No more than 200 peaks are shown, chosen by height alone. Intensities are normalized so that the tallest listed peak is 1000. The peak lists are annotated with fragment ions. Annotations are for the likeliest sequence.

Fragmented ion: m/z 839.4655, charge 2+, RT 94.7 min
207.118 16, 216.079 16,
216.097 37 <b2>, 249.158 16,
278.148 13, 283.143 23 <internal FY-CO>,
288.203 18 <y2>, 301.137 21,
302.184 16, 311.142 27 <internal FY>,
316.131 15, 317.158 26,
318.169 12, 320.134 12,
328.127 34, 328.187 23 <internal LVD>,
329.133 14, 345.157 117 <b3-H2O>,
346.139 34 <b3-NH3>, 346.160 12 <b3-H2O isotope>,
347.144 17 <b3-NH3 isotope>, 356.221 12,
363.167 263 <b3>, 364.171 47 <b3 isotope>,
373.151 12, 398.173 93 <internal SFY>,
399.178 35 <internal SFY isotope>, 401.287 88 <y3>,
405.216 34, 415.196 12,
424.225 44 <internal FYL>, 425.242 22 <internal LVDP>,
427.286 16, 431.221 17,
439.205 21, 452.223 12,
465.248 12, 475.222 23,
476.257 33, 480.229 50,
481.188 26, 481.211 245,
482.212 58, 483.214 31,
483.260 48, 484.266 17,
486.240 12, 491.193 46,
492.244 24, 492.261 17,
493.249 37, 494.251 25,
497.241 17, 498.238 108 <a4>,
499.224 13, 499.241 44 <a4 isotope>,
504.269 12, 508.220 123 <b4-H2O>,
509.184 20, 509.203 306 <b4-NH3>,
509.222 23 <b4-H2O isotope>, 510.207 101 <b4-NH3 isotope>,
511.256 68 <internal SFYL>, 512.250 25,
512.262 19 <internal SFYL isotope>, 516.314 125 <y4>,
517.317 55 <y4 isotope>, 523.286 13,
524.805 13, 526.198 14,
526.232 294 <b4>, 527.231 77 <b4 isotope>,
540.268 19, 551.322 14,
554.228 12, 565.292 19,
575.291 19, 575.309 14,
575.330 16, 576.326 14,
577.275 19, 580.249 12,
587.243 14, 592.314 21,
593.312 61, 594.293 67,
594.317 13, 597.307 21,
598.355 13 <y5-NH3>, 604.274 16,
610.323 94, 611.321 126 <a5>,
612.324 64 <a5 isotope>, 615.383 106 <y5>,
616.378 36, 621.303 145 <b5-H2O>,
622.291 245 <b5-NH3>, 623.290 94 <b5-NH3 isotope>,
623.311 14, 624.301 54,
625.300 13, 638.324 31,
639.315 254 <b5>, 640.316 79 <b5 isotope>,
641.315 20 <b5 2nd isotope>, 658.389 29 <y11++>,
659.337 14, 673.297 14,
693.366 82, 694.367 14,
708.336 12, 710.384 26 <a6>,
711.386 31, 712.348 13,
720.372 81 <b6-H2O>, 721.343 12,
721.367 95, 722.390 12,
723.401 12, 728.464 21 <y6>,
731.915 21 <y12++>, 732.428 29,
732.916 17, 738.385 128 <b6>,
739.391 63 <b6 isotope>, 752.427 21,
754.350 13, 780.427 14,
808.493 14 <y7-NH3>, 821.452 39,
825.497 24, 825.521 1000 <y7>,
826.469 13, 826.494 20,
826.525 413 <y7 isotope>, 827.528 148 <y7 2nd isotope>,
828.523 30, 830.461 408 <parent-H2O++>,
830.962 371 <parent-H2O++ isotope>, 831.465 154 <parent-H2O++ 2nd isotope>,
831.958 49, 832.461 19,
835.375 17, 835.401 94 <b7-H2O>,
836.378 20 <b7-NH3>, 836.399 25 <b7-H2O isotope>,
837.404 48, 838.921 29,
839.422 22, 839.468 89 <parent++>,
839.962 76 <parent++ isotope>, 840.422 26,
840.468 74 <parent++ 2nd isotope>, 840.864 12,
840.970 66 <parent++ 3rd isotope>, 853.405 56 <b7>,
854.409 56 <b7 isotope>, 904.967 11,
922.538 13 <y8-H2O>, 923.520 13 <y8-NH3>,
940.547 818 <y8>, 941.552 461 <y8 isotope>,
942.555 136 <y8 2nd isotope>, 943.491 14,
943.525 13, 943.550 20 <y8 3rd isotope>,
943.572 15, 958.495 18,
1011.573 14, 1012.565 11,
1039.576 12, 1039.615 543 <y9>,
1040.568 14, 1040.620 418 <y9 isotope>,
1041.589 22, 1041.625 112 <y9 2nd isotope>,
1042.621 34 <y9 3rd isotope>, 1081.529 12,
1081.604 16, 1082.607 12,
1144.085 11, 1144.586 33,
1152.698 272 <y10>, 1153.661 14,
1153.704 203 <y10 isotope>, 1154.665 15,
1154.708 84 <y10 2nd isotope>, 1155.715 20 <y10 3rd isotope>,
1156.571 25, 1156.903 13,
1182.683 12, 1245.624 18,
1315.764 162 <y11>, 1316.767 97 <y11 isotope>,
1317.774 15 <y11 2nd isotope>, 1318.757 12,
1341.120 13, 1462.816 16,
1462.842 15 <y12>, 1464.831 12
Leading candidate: QSFYLVDPIVDIIR
Estimated confidence: 0.99
Calculated monoisotopic mass: 1676.9138 Da
Share of listed intensity explained: 78%
Backbone bonds with an ion: 11 of 13
Observed mass: 1676.916 Da

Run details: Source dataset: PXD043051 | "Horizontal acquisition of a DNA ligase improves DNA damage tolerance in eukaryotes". The sample comes from Adineta vaga. Sample details: material: whole animal soluble protein extract. Proteolysis was carried out with trypsin. Data acquired on timsTOF Pro.